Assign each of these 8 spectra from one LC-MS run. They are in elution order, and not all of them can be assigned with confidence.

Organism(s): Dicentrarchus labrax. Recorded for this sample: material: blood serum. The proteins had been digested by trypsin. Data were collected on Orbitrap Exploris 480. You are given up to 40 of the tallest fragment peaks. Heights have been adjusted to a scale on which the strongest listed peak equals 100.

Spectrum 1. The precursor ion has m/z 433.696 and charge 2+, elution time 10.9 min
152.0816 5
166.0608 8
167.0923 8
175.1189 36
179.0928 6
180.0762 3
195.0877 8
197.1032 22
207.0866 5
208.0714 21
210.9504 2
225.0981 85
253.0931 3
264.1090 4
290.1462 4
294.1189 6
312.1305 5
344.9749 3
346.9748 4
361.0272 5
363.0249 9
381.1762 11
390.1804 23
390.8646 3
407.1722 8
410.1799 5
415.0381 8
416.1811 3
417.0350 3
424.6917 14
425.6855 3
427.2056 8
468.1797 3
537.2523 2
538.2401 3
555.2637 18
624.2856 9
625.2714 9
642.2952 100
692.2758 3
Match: SHSQHN[+0.9840]R
Confidence: 99%
Theoretical neutral mass: 865.3791 Da | Precursor neutral mass: 865.377 Da | Stretches of unproven order: none
Ion assignments:
ion	m/z
y1	175.1189
a2	197.1032
b2-H2O	207.0866
b2	225.0981
int(HN[+0.9840])	253.0931
y2	290.1462
b3-H2O	294.1189
b3	312.1305
y6-H2O^2+	381.1762
y6^2+	390.1804
y3-NH3	410.1799
precursor-H2O^2+	424.6917
y3	427.2056
y4-H2O	537.2523
y4-NH3	538.2401
y4	555.2637
y5-H2O	624.2856
y5-NH3	625.2714
y5	642.2952
b6	692.2758

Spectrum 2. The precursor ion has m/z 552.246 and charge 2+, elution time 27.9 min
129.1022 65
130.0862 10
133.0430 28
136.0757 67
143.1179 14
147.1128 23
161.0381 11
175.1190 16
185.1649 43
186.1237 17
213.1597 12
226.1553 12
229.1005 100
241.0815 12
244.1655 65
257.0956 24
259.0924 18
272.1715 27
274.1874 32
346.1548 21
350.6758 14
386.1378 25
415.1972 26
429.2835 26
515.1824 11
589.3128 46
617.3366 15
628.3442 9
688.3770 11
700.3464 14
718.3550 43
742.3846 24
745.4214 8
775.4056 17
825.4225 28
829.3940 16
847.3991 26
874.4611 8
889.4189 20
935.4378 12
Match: C[+39.9949]IEEC[+57.0215]GKPK
Confidence: 75%
Precursor neutral mass: 1102.477 Da
Ion assignments:
ion	m/z
y1-H2O	129.1022
y1-NH3	130.0862
imm. C(cam)	133.0430
y1	147.1128
int(GK)	186.1237
y2-H2O	226.1553
a2	229.1005
int(EE-H2O)	241.0815
y2	244.1655
b2	257.0956
int(EE)	259.0924
int(C[+57.0215]GK)	346.1548
y6-H2O^2+	350.6758
b3	386.1378
y7-H2O^2+	415.1972
y4	429.2835
b4	515.1824
y5	589.3128
y6-H2O	700.3464
y6	718.3550
y7-H2O	829.3940
y7	847.3991

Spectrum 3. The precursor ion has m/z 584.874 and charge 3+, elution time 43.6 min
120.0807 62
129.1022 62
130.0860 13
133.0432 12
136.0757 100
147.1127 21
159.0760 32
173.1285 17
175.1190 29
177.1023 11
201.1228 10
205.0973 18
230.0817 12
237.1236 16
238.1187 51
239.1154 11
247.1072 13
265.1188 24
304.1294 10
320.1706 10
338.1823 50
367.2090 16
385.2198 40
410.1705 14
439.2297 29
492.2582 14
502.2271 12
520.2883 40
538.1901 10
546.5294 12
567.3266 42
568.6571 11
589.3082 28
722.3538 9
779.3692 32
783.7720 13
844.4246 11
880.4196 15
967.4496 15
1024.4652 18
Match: DANDFDC[+57.0215]QC[+57.0215]PPGYR with a calcium ion in place of two protons (+37.947 Da) (unlocalised)
Confidence: 40%
Precursor neutral mass: 1751.600 Da
Ion assignments:
ion	m/z
imm. F	120.0807
imm. C(cam)	133.0432
imm. Y	136.0757
a2	159.0760
y1	175.1190
y4-NH3^2+	238.1187
y2-H2O	320.1706
y2	338.1823
y4	492.2582
y13^3+	546.5294
y5	589.3082
y12^2+	783.7720

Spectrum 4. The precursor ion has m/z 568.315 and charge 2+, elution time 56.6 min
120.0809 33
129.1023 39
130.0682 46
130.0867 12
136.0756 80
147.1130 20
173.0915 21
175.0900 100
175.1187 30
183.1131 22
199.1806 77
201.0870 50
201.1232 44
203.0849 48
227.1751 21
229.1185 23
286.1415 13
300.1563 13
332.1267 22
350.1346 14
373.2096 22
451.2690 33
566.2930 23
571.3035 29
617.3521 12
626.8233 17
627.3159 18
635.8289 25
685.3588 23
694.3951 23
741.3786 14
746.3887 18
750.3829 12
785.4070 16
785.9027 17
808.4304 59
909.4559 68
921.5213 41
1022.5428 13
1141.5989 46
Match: LLYQ[+0.9840]EEVLK
Confidence: 99%
Theoretical neutral mass: 1134.6172 Da | Precursor neutral mass: 1134.615 Da | Stretches of unproven order: E5-L8
Ion assignments:
ion	m/z
y1-H2O	129.1023
y1-NH3	130.0867
imm. Y	136.0756
y1	147.1130
a2	199.1806
b2	227.1751
y5	617.3521
y6	746.3887
y7	909.4559
y8	1022.5428

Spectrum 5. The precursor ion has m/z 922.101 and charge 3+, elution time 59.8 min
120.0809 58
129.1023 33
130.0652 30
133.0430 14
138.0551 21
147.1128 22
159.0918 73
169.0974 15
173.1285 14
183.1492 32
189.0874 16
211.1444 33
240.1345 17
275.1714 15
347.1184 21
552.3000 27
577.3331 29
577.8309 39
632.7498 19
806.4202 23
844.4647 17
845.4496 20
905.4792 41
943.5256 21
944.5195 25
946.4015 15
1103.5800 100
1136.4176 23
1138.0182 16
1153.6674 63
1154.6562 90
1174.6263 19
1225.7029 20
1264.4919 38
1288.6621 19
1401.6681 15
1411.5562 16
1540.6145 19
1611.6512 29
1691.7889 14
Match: TSSEAFHSC[+57.0215]EQFQ[+0.9840]APLVQNEVVQK
Confidence: 85%
Theoretical neutral mass: 2763.2810 Da | Precursor neutral mass: 2763.281 Da | Stretches of unproven order: T1-S2, S3-E10, P15-L16, Q18-V22
Ion assignments:
ion	m/z
imm. F	120.0809
y1-H2O	129.1023
imm. C(cam)	133.0430
y1	147.1128
b2	189.0874
y2	275.1714
y10^2+	577.3331
y10^2+ 13C	577.8309
b11^2+	632.7498
y14-NH3^2+	806.4202
y7	844.4647
y8	943.5256
b10	1136.4176
y10	1153.6674
b11	1264.4919
b12	1411.5562
b13	1540.6145
b14	1611.6512

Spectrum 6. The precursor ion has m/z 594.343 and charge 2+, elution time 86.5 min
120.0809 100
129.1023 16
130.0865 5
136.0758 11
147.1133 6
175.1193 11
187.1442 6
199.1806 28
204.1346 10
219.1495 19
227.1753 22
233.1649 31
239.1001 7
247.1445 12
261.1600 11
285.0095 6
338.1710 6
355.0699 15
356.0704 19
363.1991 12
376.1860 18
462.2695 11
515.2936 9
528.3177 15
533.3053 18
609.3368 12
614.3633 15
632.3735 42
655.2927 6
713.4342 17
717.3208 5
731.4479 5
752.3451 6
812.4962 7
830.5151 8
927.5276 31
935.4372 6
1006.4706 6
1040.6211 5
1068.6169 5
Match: unknown
Precursor neutral mass: 1186.671 Da

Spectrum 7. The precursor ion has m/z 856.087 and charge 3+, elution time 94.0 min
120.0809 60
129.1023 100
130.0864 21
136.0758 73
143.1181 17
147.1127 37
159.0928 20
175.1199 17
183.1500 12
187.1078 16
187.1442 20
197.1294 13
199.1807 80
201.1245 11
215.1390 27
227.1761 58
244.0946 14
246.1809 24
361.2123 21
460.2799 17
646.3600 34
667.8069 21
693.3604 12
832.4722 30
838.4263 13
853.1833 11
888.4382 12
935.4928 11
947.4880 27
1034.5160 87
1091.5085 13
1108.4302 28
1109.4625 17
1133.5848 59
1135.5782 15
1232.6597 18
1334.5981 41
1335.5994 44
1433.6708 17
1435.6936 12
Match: ILAYYHTNN[+0.9840]NEVVSDSVWVDVK
Confidence: 55%
Competing matches: ILAYYHTN[+0.9840]NNEVVSDSVWVDVK (confidence 35%)
The doubt is over which residue is modified.
Precursor neutral mass: 2565.239 Da
Ion assignments under the best match:
ion	m/z
y1-H2O	129.1023
y1-NH3	130.0864
imm. Y	136.0758
y1	147.1127
imm. W	159.0928
int(VS)	187.1078
a2	199.1807
b2	227.1761
int(NE)	244.0946
y2	246.1809
y3	361.2123
y4	460.2799
y5	646.3600
b11^2+	667.8069
y7	832.4722
y8	947.4880
y9	1034.5160
b9	1091.5085
y10	1133.5848
y11	1232.6597
b11	1334.5981
b11 13C	1335.5994
b12	1433.6708

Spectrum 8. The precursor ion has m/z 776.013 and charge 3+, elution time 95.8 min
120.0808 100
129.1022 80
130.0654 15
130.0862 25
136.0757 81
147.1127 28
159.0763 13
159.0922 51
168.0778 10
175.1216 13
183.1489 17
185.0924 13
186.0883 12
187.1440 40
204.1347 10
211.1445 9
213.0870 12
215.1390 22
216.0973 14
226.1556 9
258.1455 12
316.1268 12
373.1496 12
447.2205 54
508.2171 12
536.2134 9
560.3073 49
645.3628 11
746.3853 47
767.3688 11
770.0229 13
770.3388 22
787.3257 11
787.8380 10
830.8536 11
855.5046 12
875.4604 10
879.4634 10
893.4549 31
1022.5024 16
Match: QGFGYLSPDDTTEFWLGNEK, carrying a sodium ion in place of a proton (+21.982 Da) at an undetermined site
Confidence: 40%
Precursor neutral mass: 2325.017 Da
Ion assignments:
ion	m/z
imm. F	120.0808
y1-H2O	129.1022
y1-NH3	130.0862
imm. Y	136.0757
y1	147.1127
imm. W	159.0922
b2-H2O	168.0778
int(SP)	185.0924
b2	186.0883
y2-H2O	258.1455
b3-NH3	316.1268
b4-NH3	373.1496
y4	447.2205
b5-NH3	536.2134
y5	560.3073
y6	746.3853
precursor-H2O^3+	770.0229
precursor-NH3^3+	770.3388
y14^2+	830.8536
y7	893.4549
y8	1022.5024